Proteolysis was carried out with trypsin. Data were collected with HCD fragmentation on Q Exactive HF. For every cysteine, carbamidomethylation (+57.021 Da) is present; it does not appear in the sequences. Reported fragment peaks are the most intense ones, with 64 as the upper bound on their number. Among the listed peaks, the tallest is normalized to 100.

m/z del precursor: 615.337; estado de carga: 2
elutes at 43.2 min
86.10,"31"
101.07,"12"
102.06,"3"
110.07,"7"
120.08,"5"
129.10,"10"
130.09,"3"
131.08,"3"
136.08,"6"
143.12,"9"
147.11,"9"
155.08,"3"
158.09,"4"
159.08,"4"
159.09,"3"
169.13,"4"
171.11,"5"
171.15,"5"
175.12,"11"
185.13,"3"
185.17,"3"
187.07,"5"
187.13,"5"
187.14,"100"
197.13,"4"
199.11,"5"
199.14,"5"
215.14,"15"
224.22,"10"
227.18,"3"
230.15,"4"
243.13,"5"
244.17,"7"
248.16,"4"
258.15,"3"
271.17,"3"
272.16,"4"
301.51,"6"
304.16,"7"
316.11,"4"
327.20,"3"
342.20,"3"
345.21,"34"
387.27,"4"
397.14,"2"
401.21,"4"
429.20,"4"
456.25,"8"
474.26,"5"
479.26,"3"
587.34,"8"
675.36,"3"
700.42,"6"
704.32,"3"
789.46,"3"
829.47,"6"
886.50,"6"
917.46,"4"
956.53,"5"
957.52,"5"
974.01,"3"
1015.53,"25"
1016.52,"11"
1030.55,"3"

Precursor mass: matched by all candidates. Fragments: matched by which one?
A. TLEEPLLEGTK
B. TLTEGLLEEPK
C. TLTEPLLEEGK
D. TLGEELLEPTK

D (TLGEELLEPTK). b and y ions with a match: 5 for A, 4 for B, 3 for C and 11 for D.

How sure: 99%
Interpreted peaks: 86.10 immonium L/I, 102.06 immonium E, 129.10 y1-H2O, 130.09 y1-NH3, 143.12 int LG-CO, 147.11 y1, 159.08 int GE-CO, 171.11 int LG, 187.07 int GE, 187.14 a2, 197.13 b2-H2O, 199.11 int PT, 215.14 b2, 227.18 int LL, 230.15 y2-H2O, 243.13 int EL, 244.17 a3, 248.16 y2, 272.16 b3, 316.11 int GEE, 327.20 y3-H2O, 342.20 y6-NH3^2, 345.21 y3, 401.21 b4, 429.20 int LGEE, 456.25 y4-H2O, 474.26 y4, 587.34 y5, 700.42 y6, 829.47 y7, 1015.53 y9